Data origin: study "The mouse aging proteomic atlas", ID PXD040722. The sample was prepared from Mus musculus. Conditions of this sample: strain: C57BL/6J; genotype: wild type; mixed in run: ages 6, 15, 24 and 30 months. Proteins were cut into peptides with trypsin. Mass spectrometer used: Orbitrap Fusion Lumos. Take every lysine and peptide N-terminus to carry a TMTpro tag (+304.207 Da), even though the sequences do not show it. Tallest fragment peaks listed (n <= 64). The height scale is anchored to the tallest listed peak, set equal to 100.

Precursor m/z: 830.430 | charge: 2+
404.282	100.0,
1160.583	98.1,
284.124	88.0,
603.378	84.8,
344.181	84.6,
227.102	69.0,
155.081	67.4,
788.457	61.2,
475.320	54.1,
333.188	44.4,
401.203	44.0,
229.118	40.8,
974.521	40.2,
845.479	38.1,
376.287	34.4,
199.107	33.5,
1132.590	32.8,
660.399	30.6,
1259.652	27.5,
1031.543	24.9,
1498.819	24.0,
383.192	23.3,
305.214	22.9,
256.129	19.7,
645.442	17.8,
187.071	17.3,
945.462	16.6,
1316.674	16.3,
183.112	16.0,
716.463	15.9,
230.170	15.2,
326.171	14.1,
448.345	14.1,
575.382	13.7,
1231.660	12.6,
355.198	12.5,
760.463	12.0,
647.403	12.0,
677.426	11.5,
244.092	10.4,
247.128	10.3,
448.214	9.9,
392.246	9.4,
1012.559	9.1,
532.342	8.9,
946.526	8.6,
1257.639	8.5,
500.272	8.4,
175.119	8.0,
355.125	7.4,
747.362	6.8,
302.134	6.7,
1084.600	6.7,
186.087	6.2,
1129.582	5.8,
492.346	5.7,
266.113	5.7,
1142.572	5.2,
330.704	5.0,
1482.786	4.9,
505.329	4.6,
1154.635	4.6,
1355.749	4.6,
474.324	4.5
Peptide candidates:
  VAQGQGEGEVGPEV (99%)
Explained intensity: 78%; Backbone bonds with an ion: 12 of 13; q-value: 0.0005; Source protein: NADH dehydrogenase [ubiquinone] 1 beta subcomplex subunit 7 (Ndufb7, Q9CR61); Species: Mus musculus; Observed mass: 1658.845 Da; Specificity: one end was not made by the enzyme
Ions assigned:
155.081 → int GP
186.087 → int QG
187.071 → int GE
199.107 → int PE-28
227.102 → int PE
229.118 → y2-18
244.092 → int GEG
247.128 → y2
266.113 → int GPE-18
284.124 → int GPE
305.214 → whole tag
326.171 → y3-18
344.181 → y3
376.287 → a1
383.192 → y4-18
401.203 → y4
404.282 → b1
475.320 → b2
500.272 → y5
575.382 → a3
603.378 → b3
660.399 → b4
760.463 → a5
788.457 → b5
845.479 → b6
946.526 → a7
974.521 → b7
1031.543 → b8
1132.590 → a9
1142.572 → b9-18
1160.583 → b9
1231.660 → a10
1259.652 → b10
1316.674 → b11